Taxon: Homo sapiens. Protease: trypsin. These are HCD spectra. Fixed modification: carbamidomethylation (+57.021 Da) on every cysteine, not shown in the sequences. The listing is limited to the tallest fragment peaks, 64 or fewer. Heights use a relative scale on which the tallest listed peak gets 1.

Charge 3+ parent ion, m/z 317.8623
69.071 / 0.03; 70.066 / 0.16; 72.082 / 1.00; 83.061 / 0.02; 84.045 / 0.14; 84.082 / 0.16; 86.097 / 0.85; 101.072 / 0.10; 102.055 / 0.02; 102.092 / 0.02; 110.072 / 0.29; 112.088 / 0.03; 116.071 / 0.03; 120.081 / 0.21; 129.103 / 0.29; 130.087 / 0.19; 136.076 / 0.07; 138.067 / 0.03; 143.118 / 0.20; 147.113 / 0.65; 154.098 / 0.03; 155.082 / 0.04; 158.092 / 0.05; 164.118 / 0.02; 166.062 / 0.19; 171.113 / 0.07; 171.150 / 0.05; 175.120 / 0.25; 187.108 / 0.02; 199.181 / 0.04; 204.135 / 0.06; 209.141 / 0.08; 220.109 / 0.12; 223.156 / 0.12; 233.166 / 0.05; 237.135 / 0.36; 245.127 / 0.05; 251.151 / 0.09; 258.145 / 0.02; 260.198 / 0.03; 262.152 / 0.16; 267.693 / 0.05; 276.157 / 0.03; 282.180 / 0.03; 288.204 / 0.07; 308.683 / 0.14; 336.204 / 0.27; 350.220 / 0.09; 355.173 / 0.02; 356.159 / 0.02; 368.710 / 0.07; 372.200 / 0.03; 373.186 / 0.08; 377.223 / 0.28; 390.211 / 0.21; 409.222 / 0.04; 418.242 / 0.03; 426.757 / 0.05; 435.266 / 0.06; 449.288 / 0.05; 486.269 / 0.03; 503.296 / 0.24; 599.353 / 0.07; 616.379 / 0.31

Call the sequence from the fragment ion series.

The precursor ion at m/z 317.8623 carries charge 3+, so its neutral mass is 950.565 Da.

y series, read from the C-terminus, beginning at water plus a proton (19.018):
y1 175.120: +156.102 = R
y2 262.152: +87.032 = S
y3 390.211: +128.059 = Q
y4 503.296: +113.085 = L/I
y5 616.379: +113.083 = L/I
From the last y ion to the whole peptide (MH+): 335.19 = an unread stretch

Stepping through the b ions from the N-terminus, beginning from a proton (1.007):
b(n) 336.204: +335.197 = an unread stretch
b(n) 449.288: +113.084 = L/I

Partial sequence: (335.197 Da)LLQSR. L is written for L/I.

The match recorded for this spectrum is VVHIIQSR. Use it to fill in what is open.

VVH weighs 335.196, for the gap of 335.197.
Whole peptide: calculated 950.566 Da, measured 950.565.

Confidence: very strong, 99%
Fragment assignments:
V immonium: 72.082
Q-NH3 immonium: 84.045
L/I immonium: 86.097
Q immonium: 101.072
H immonium: 110.072
R-NH3 immonium: 112.088
y1-NH3: 158.092
a2: 171.150
y1: 175.120
int VH-CO: 209.141
int HI-CO: 223.156
int VH: 237.135
y2-NH3: 245.127
int HI: 251.151
y2: 262.152
b3: 336.204
int VHI: 350.220
y6-NH3++: 368.710
y3-H2O: 372.200
y3-NH3: 373.186
y6++: 377.223
y3: 390.211
y7-NH3++: 418.242
y7++: 426.757
b4: 449.288
y4-NH3: 486.269
y4: 503.296
y5-NH3: 599.353
y5: 616.379